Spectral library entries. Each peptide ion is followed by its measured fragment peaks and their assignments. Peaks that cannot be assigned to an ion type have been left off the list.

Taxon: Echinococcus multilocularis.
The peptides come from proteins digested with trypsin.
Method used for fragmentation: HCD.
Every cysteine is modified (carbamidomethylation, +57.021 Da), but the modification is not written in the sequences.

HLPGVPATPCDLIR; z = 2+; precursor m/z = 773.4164
1295.678 = 76 y12
1278.660 = 2 y12-NH3
1198.634 = 3 y11
1042.535 = 37 y9
1025.517 = 1 y9-NH3
945.479 = 2 y8
874.441 = 3 y7
756.370 = 2 y6-NH3
571.312 = 2 y10++
523.288 = 2 internal PGVPAT
521.772 = 4 y9++
512.766 = 2 y9-H2O++
504.294 = 4 b5
476.297 = 2 a5
401.287 = 13 y3
373.118 = 2 internal PCD
288.203 = 3 y2
270.144 = 3 internal PAT
268.164 = 2 internal LPG
254.150 = 9 internal PGV
251.150 = 92 b2
229.119 = 2 internal DL
223.155 = 100 a2
201.123 = 2 internal DL-CO
199.108 = 4 internal TP
197.129 = 4 internal VP
175.119 = 10 y1
171.113 = 2 internal TP-CO
169.134 = 4 internal VP-CO
169.097 = 3 internal PA
157.097 = 4 internal GV
155.081 = 15 internal PG
141.102 = 2 internal PA-CO
133.043 = 2 imm(C(cam))
129.102 = 10 internal GV-CO
110.072 = 44 imm(H)
Chance of being right: 99%

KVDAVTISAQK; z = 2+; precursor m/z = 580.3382
1031.563 = 7 y10
932.508 = 20 y9
817.464 = 4 y8
746.438 = 7 y7
647.367 = 11 y6
571.816 = 5 p-NH3++
546.314 = 7 y5
513.301 = 4 b5
433.240 = 18 y4
398.728 = 4 b8-H2O++
397.215 = 3 b4-NH3
387.188 = 4 internal DAVT
346.207 = 5 y3
343.197 = 4 b3
286.140 = 3 internal VDA
275.171 = 4 y2
258.145 = 8 y2-NH3
257.160 = 6 y2-H2O
228.172 = 5 b2
210.162 = 4 b2-H2O
147.113 = 14 y1
130.086 = 11 y1-NH3
129.102 = 100 y1-H2O
101.107 = 10 a1
101.071 = 7 imm(Q)
88.040 = 3 imm(D)
86.097 = 38 imm(L/I)
84.081 = 73 imm(K-NH3)
84.045 = 5 imm(Q-NH3)
Chance of being right: 99%

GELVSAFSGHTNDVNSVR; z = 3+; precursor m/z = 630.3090
1332.627 = 7 y12
1185.563 = 25 y11
1168.538 = 6 y11-NH3
1167.541 = 5 y11-H2O
1098.534 = 26 y10
1041.494 = 22 y9
904.448 = 63 y8
887.421 = 7 y8-NH3
886.447 = 7 y8-H2O
803.401 = 34 y7
795.383 = 15 y15++
786.378 = 10 y7-NH3
745.854 = 60 y14++
736.849 = 22 y14-H2O++
702.338 = 14 y13++
693.328 = 7 y13-H2O++
689.354 = 9 y6
666.818 = 27 y12++
658.314 = 14 y12-NH3++
657.809 = 13 y12-H2O++
593.283 = 26 y11++
584.277 = 13 y11-H2O++
574.332 = 32 y5
549.767 = 9 y10++
541.259 = 5 y10-NH3++
540.766 = 7 y10-H2O++
521.258 = 26 y9++
512.253 = 21 y9-H2O++
475.261 = 14 y4
371.231 = 7 internal LVSA
361.218 = 8 y3
306.145 = 7 internal SAF
300.192 = 6 internal LVS
300.155 = 66 b3
272.162 = 15 a3
239.113 = 7 internal HT
235.107 = 9 internal FS
213.160 = 11 internal LV
195.088 = 9 internal GH
187.108 = 8 internal VS
187.072 = 100 b2
185.165 = 33 internal LV-CO
175.119 = 35 y1
169.097 = 6 internal VS-H2O
167.093 = 6 internal GH-CO
159.077 = 51 a2
145.060 = 6 internal SG
Chance of being right: 99%